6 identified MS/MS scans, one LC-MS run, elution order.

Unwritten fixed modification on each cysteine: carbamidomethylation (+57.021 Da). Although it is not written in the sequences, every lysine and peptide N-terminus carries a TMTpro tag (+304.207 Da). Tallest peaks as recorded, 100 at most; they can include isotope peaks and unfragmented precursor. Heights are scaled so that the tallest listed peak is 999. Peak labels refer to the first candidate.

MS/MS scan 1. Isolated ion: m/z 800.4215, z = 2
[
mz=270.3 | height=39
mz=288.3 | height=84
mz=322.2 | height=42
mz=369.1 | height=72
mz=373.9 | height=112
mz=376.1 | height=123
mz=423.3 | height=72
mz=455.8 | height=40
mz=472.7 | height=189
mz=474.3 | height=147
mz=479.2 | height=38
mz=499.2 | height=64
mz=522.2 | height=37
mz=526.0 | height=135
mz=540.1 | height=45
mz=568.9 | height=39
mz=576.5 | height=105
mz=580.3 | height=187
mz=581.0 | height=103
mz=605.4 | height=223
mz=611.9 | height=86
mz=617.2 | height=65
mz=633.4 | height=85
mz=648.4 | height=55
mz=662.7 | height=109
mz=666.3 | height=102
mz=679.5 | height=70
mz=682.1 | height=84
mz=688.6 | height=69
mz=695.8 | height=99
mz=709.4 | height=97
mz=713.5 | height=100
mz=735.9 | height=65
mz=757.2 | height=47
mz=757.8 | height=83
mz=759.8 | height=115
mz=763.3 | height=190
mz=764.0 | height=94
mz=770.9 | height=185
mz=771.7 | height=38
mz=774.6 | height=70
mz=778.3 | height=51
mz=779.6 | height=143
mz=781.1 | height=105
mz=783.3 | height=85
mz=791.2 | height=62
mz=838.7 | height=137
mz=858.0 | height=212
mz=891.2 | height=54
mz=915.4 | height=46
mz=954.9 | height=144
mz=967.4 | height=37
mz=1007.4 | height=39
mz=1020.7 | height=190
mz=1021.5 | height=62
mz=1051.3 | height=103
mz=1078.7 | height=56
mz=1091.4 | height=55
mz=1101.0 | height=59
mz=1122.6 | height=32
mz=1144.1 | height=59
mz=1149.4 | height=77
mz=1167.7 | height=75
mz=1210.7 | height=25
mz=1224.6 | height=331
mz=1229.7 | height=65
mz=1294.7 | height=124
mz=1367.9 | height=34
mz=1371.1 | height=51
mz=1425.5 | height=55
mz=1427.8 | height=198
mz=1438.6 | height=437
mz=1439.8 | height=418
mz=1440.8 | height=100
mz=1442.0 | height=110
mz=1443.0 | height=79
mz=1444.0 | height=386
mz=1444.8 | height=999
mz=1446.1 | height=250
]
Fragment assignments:
580.3,y2 +EK
709.4,y3 +E
838.7,y4 +E
967.4,y5 +E
1167.7,y7 +AE
1224.6,y8 +G
376.1,b1 +A
633.4,b4 +GAE
1020.7,b7 +EEE
1078.7,y6-H2O
605.4,a4
1021.5,b7 isotope
ID: AGAEEEEEK, strong, 90%
PTMs: only the fixed ones
Matched intensity: 17%
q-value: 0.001

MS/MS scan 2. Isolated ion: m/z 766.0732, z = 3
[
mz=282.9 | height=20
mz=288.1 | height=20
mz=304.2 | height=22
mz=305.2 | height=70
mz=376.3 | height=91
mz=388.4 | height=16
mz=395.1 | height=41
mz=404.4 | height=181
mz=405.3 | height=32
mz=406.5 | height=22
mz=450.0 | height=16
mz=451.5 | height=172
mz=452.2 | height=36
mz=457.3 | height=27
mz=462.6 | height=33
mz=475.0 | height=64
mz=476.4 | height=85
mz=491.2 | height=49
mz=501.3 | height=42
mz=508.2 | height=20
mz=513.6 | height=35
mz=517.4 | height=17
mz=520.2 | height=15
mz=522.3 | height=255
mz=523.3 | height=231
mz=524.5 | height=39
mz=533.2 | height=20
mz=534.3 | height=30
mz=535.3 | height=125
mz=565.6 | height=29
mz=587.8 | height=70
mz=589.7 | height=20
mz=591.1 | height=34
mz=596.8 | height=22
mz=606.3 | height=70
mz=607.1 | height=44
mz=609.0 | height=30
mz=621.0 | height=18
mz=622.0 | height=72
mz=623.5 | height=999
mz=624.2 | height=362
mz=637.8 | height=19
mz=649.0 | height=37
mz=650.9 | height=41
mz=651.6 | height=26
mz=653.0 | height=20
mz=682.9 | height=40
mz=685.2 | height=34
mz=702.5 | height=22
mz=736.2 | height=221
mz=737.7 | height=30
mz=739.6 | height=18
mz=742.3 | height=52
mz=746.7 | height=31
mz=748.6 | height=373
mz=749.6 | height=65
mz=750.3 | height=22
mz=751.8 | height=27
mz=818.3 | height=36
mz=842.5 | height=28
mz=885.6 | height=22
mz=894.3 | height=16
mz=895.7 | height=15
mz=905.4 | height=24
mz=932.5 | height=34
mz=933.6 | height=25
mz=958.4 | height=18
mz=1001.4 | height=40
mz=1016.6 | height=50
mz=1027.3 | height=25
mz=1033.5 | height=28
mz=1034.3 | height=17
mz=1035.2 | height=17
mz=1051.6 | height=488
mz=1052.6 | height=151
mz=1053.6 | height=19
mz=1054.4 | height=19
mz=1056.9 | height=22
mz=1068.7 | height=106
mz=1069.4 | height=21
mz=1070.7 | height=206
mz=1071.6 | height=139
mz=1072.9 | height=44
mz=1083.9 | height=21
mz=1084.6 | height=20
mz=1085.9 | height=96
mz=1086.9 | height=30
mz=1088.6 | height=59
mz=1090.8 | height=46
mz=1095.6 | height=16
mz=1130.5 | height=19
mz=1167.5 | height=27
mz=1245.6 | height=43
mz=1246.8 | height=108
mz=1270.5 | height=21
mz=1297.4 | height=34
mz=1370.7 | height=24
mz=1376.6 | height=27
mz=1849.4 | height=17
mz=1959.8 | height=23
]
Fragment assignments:
451.5,y1 +K
1051.6,y8
746.7,y12(2+)
932.5,y15(2+) +SRE
376.3,b1 +A
1245.6,b9
623.5,b9(2+)
736.2,b11(2+) +PQ
885.6,b6-NH3
1052.6,y8 isotope
ID: AGSREPVEDPQSGSSGK, very strong, 99%
PTMs: only the fixed ones
Matched intensity: 33%
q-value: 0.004

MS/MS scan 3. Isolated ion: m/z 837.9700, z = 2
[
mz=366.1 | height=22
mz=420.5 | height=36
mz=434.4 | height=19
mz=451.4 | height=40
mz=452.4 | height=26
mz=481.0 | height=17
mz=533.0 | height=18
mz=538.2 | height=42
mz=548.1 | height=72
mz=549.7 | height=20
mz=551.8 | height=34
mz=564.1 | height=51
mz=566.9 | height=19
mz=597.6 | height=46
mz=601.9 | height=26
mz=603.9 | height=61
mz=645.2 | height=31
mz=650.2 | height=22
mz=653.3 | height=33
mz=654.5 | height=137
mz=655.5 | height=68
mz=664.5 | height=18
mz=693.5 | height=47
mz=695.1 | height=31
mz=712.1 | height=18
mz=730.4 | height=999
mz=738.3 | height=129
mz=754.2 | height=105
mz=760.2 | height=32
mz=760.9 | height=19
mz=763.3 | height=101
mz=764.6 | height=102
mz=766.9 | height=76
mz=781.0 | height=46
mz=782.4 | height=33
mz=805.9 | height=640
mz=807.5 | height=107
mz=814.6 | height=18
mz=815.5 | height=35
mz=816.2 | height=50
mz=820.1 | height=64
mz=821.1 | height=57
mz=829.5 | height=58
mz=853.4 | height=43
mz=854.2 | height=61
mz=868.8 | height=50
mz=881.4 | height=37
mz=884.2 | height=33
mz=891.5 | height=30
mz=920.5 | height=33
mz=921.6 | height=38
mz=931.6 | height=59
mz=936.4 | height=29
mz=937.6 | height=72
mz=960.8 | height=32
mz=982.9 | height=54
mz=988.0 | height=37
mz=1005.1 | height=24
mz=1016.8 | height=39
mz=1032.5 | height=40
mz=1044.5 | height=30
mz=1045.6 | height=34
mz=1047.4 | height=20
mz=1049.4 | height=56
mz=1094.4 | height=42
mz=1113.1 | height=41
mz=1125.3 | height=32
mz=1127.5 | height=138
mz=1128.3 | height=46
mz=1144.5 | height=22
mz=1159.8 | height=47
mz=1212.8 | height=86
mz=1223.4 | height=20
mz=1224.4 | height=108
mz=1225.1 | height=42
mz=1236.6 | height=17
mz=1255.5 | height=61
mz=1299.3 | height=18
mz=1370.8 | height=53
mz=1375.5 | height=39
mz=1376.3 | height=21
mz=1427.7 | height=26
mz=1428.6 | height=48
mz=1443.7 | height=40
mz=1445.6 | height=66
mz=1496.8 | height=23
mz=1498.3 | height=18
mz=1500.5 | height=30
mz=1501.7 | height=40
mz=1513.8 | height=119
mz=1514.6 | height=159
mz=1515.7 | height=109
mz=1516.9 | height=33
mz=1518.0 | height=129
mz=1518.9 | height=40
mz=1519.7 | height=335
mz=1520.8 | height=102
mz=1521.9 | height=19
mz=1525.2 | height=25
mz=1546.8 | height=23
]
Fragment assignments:
451.4,y1 +K
693.5,y3 +EL
807.5,y4 +N
921.6,y5 +N
1049.4,y6 +Q
1212.8,y7 +Y
754.2,b4
1224.4,b8
1032.5,y6-NH3
1094.4,b7-NH3
ID: GTYQNNELK, strong, 90%
PTMs: only the fixed ones
Matched intensity: 10%
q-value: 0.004

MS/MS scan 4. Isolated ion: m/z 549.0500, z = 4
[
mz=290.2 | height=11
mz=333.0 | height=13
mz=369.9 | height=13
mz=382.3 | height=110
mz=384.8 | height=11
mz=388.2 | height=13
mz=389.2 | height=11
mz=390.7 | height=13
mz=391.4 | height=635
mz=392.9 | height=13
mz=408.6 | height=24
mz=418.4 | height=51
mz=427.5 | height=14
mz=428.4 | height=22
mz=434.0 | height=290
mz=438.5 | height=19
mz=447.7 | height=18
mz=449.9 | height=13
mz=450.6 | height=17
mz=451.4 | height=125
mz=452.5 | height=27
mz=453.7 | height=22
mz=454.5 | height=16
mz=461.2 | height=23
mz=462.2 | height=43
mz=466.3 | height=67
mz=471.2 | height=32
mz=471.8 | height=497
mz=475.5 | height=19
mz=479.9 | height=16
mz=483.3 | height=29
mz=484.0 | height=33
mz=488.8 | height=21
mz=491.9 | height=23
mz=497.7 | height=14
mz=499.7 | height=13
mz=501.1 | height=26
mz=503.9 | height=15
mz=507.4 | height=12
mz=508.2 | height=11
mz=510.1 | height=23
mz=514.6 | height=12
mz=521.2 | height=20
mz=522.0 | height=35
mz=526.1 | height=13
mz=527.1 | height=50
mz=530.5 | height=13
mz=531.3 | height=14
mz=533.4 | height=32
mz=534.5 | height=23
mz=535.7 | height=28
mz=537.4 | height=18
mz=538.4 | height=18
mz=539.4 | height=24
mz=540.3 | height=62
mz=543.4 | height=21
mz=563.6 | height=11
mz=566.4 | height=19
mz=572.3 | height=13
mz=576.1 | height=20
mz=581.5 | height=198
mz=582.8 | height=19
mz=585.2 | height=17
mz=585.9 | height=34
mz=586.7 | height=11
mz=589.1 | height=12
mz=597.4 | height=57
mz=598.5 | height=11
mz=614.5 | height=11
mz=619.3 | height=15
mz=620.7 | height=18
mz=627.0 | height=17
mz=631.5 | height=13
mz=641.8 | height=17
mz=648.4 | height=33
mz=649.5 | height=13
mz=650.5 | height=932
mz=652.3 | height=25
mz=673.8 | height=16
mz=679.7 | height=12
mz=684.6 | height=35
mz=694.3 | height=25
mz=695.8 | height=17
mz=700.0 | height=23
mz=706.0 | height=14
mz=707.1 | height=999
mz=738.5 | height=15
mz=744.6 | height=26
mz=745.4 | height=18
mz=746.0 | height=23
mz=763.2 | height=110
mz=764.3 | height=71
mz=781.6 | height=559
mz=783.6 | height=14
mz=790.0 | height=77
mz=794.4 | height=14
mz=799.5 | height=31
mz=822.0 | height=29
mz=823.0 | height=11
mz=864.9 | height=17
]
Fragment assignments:
466.3,y3 +YQR
597.4,y4 +M
684.6,y5 +S
781.6,y6 +P
391.4,y6(2+)
650.5,b9(2+)
707.1,b10(2+) +L
598.5,y4 isotope
ID: VLSRPNAQELPSMYQR, very strong, 98%
PTMs: only the fixed ones
Matched intensity: 51%
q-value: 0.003

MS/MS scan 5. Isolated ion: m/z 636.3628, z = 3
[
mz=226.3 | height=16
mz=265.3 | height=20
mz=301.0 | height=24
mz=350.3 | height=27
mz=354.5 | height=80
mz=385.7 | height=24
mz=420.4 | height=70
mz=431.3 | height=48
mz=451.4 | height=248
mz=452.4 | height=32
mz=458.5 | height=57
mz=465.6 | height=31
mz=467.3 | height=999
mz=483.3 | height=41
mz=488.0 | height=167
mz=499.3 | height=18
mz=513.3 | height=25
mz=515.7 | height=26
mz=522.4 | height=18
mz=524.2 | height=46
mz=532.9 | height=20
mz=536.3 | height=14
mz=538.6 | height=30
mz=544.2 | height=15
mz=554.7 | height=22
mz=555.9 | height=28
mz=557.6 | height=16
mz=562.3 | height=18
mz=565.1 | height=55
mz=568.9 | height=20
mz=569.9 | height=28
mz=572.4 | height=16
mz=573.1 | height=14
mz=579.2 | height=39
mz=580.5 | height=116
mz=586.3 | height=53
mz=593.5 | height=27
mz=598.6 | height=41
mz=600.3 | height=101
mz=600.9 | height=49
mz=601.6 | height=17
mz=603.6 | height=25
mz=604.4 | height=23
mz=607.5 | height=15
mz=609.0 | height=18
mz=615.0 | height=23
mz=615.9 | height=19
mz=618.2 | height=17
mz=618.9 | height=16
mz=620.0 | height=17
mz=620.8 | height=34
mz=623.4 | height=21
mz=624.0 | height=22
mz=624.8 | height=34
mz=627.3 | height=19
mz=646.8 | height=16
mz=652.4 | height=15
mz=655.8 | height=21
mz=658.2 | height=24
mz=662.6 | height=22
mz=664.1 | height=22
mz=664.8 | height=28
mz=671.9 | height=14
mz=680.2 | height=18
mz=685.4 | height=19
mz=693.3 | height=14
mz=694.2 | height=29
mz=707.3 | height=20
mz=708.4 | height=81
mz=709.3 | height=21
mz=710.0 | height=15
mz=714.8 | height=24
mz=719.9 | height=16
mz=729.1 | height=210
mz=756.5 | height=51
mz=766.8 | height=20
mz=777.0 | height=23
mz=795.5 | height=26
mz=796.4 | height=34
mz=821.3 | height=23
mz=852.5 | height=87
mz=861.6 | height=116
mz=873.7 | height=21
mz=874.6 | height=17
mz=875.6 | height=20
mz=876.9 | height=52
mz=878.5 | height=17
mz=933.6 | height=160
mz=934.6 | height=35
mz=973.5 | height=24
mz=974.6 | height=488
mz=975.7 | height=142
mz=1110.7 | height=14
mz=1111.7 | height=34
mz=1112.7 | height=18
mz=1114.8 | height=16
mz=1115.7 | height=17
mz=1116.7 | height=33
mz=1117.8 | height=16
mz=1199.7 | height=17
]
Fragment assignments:
451.4,y1 +K
580.5,y2 +E
708.4,y3 +Q
933.6,y6 +PGA
467.3,y6(2+)
861.6,b5
974.6,b6 +L
488.0,b6(2+)
600.3,b9(2+) +PGA
729.1,b11(2+) +QE
1111.7,b8-NH3
452.4,y1 isotope
709.3,y3 isotope
934.6,y6 isotope
975.7,b6 isotope
1112.7,b8-NH3 isotope
ID: AELDQLPGAQEK, very strong, 99%
PTMs: only the fixed ones
Matched intensity: 57%
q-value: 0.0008

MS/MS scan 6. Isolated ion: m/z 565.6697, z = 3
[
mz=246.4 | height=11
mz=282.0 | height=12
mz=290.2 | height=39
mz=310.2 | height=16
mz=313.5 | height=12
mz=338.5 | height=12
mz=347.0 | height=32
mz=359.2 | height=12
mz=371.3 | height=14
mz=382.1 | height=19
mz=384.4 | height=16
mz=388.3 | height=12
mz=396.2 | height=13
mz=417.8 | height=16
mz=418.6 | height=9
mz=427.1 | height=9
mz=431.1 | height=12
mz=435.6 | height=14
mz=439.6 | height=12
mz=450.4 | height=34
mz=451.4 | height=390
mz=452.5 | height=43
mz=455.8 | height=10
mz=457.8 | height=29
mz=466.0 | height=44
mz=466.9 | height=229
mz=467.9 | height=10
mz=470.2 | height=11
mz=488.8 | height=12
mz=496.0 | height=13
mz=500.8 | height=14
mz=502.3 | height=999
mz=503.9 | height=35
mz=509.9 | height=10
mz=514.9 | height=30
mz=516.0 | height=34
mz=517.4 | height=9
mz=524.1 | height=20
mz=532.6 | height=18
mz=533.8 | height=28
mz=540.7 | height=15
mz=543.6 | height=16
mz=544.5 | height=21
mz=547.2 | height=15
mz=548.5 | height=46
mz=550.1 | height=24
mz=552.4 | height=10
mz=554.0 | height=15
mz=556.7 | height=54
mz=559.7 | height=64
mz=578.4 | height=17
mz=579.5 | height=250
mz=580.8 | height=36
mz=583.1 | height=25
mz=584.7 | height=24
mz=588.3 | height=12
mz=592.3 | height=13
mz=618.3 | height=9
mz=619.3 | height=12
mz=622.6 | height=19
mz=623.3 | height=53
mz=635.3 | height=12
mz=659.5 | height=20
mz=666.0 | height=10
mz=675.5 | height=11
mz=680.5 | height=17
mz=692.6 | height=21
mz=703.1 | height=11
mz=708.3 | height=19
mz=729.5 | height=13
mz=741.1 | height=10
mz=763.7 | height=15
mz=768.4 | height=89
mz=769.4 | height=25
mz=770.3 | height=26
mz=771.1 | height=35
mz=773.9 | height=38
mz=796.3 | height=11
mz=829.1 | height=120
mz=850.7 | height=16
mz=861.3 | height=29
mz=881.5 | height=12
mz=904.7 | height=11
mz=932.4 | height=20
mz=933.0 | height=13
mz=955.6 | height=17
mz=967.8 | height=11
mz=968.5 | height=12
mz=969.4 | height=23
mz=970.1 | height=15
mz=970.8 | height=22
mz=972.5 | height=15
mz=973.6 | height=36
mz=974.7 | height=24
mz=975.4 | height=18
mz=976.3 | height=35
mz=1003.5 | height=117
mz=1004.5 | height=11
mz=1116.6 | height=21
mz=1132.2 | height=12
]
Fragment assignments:
451.4,y1 +K
579.5,y2 +Q
692.6,y3 +L
347.0,y3(2+)
466.9,b6(2+)
1003.5,b7 +A
502.3,b7(2+)
1116.6,b8 +L
452.5,y1 isotope
1004.5,b7 isotope
ID: QGELEAALQK, very strong, 98%
PTMs: only the fixed ones
Matched intensity: 52%
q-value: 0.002

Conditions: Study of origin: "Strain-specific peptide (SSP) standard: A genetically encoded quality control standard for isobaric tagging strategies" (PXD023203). The origin of the sample is Mus musculus. The sample: material: liver; mixed channels: liver from 8 mouse strains (129S1/SvImJ, A/J, C57BL/6J, CAST/EiJ, NOD/ShiLtJ, NZO/HlLtJ, PWK/PhJ, WSB/EiJ). Peptides were produced with trypsin as the protease. The mass spectrometer used was Orbitrap Eclipse, with CID as the fragmentation method. MS2 resolution: low (0.5 m/z tolerance).